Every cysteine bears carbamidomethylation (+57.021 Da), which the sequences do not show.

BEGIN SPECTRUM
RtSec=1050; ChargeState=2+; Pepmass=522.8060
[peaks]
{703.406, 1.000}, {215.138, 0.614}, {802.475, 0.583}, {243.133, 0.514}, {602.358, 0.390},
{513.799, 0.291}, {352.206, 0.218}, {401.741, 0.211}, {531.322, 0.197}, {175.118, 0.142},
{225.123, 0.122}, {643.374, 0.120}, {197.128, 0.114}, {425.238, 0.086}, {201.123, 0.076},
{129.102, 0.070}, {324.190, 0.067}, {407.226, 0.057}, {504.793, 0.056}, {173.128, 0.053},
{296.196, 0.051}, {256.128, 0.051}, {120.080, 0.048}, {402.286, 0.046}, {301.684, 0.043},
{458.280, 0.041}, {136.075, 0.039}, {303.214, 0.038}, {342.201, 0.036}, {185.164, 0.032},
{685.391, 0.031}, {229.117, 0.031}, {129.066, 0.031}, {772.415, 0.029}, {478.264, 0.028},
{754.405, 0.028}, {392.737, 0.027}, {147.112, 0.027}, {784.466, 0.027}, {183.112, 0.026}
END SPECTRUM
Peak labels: 175.118 -> y1, 303.214 -> y2, 531.322 -> y4, 602.358 -> y5, 301.684 -> y5++, 703.406 -> y6, 352.206 -> y6++, 802.475 -> y7, 401.741 -> y7++, 458.280 -> y8++, 243.133 -> b2, 342.201 -> b3, 685.391 -> y6-H2O, 784.466 -> y7-H2O, 392.737 -> y7-H2O++, 225.123 -> b2-H2O, 324.190 -> b3-H2O, 425.238 -> b4-H2O, 215.138 -> a2, 513.799 -> precursor-H2O++, 173.128 -> int VT-CO, 183.112 -> int VT-H2O, 201.123 -> int VT, 229.117 -> int EV
Peptide: ELVTAEVKR
How sure: very strong, 99%
Competing matches: none
Modifications: none
Monoisotopic mass: 1043.5975 Da
Precursor mass error: -0.1 ppm
Explained intensity: 85%
Protein match: Lysosome-Related Organelle protein (lro-1, Q23179)
Species: Caenorhabditis elegans
Neutral mass: 1043.597 Da

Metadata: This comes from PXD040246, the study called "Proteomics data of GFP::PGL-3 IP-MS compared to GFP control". The sample was taken from Caenorhabditis elegans. Experimental condition: material: embryos; treatment: heat stress (26 °C); extract: GFP-Trap immunoprecipitation. Proteolysis was carried out with trypsin. Instrument and fragmentation method: Orbitrap Exploris 480, HCD.